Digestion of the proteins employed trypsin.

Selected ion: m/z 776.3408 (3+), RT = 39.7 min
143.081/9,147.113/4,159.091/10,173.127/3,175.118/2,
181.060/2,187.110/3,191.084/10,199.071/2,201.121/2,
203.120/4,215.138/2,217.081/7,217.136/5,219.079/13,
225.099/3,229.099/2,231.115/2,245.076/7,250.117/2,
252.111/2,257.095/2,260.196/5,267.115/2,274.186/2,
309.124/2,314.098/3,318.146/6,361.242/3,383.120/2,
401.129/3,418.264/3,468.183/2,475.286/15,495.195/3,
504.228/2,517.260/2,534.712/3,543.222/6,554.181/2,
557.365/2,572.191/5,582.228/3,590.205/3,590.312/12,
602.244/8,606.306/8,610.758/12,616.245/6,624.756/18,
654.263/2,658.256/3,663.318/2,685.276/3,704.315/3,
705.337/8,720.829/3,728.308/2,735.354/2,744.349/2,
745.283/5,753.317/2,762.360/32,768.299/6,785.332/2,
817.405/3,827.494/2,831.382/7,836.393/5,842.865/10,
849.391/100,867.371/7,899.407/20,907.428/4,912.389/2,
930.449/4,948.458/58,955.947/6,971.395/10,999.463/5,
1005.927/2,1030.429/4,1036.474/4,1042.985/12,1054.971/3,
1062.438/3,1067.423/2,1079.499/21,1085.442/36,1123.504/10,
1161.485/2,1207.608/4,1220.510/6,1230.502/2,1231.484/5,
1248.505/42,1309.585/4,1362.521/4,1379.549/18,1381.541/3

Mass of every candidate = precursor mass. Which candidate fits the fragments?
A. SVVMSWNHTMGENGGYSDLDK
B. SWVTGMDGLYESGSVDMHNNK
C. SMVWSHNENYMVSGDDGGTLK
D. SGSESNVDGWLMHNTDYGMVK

Best fit: C
Looking at matched b and y ions, we get 3 for A, 1 for B, 23 for C and 1 for D.

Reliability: confident
Annotation: y1 (147.113), imm W (159.091), a2 (191.084), y4-NH3^2 (201.121), internal MV-CO (203.120), internal TL (215.138), b2 (219.079), internal SH (225.099), internal MV (231.115), y2 (260.196), b3 (318.146), y3 (361.242), y4 (418.264), internal SHNE (468.183), y5 (475.286), internal HNEN (495.195), b4 (504.228), b9-NH3^2 (534.712), b9^2 (543.222), y6 (590.312), b10-NH3^2 (616.245), b10^2 (624.756), y7 (705.337), b6 (728.308), y8-H2O (744.349), y8 (762.360), y9-H2O (831.382), y9 (849.391), y17^2 (912.389), y10-H2O (930.449), y10 (948.458), b8 (971.395), y19^2 (1054.971), b9-H2O (1067.423), y11 (1079.499), b9 (1085.442), a10 (1220.510), b10-H2O (1230.502), b10-NH3 (1231.484), b10 (1248.505), b11-NH3 (1362.521), b11 (1379.549)